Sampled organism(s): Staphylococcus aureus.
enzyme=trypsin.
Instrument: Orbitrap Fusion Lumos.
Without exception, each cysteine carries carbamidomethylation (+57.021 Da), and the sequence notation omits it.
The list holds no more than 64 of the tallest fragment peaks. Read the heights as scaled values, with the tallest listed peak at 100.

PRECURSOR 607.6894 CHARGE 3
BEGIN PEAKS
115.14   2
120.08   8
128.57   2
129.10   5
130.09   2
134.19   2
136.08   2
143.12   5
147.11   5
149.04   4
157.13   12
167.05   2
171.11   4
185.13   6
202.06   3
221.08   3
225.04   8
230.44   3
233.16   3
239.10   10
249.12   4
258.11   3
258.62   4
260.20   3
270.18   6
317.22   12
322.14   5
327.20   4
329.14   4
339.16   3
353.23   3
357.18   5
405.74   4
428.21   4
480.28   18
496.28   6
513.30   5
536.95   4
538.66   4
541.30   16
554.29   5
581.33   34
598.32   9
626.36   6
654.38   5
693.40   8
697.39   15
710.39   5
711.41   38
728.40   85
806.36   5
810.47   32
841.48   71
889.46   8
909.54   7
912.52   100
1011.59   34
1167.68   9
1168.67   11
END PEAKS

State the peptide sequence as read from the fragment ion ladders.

The precursor has m/z 607.6894 and charge 3+, which gives a neutral mass of 1820.046 Da.

Reading the y ions from the C-terminus, with water plus a proton (19.018) as the start:
y1 147.11: +128.09 = K
y2 260.20: +113.09 = L/I
y3 317.22: +57.02 = G
y4 480.28: +163.06 = Y
y5 581.33: +101.05 = T
y6 728.40: +147.07 = F
y7 841.48: +113.08 = L/I
y8 912.52: +71.04 = A
y9 1011.59: +99.07 = V
y 1167.68: +156.09 = a gap that could be R, or G + V
Whole peptide (MH+) minus the last y ion: 653.37 = unidentified residues

Series: b; read from: N-terminus; start: a proton (1.007):
b2 185.13: +184.12 = a gap that could be A + L/I
b 541.30: +356.17 = unidentified residues
b 654.38: +113.08 = L/I
b 711.41: +57.03 = G
b 810.47: +99.06 = V
b 909.54: +99.07 = V

Result: <gap 184.12><gap 356.17>LGVVALFTYGLK, incomplete where a mass is shown. Read L as L or I.

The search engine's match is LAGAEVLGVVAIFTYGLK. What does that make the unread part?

Gap 184.12 -> LA (184.121)
Gap 356.17 -> GAEV (356.170)
The peptide's calculated mass is 1820.045 Da.

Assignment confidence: very high
Matched peaks: 120.08 F immonium | 129.10 y1-H2O | 130.09 y1-NH3 | 136.08 Y immonium | 143.12 internal-LG-CO | 147.11 y1 | 157.13 a2 | 171.11 internal-LG | 185.13 b2 | 249.12 internal-FT | 258.11 internal-GAE | 260.20 y2 | 270.18 internal-VLG | 317.22 y3 | 322.14 internal-TYG | 327.20 internal-GVVA | 329.14 internal-AGAE | 357.18 internal-GAEV | 480.28 y4 | 541.30 b6 | 581.33 y5 | 654.38 b7 | 693.40 b8-H2O | 710.39 y6-H2O | 711.41 b8 | 728.40 y6 | 810.47 b9 | 841.48 y7 | 909.54 b10 | 912.52 y8 | 1011.59 y9 | 1167.68 y11